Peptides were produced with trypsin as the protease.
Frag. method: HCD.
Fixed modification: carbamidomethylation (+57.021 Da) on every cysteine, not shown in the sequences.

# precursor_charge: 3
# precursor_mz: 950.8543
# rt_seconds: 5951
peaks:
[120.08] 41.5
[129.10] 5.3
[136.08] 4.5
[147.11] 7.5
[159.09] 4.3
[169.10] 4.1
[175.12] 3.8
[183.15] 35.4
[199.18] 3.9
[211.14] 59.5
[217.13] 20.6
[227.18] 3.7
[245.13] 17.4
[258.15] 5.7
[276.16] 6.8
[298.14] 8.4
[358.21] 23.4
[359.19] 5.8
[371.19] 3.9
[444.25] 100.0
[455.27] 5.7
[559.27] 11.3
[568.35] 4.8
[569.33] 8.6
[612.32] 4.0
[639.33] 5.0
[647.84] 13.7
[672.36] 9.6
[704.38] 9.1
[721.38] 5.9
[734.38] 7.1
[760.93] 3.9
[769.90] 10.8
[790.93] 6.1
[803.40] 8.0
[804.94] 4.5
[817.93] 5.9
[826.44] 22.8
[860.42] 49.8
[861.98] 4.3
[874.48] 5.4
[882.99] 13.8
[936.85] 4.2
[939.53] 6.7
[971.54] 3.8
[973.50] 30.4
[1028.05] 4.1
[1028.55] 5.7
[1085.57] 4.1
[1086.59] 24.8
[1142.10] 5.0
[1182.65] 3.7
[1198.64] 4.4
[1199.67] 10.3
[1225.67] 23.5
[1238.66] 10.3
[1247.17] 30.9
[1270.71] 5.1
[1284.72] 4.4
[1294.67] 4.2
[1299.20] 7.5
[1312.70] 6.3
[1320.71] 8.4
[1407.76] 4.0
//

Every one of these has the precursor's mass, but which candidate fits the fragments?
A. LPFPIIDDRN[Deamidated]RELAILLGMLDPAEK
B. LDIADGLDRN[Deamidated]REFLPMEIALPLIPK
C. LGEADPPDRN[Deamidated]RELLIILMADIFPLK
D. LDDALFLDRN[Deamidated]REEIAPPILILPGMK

Choose A, LPFPIIDDRN[Deamidated]RELAILLGMLDPAEK.

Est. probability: 0.99
Peak labels: 120.08 immonium F, 129.10 y1-H2O, 147.11 y1, 169.10 int. PA, 183.15 a2, 199.18 int. II-CO, 211.14 b2, 217.13 int. PF-CO, 227.18 int. II, 245.13 int. PF, 258.15 y2-H2O, 276.16 y2, 298.14 int. PAE, 358.21 b3, 444.25 y4, 455.27 b4, 559.27 y5, 568.35 b5, 672.36 y6, 734.38 b12++, 790.93 b13++, 803.40 y7, 817.93 b14-NH3++, 826.44 b14++, 860.42 y8, 874.48 b15-NH3++, 882.99 b15++, 939.53 b16++, 973.50 y9, 1028.05 y18++, 1028.55 y18++ 13C, 1085.57 y19++, 1086.59 y10, 1142.10 y20++, 1182.65 y11-NH3, 1198.64 y21++, 1199.67 y11, 1238.66 y22-NH3++, 1247.17 y22++, 1270.71 y12, 1320.71 y23++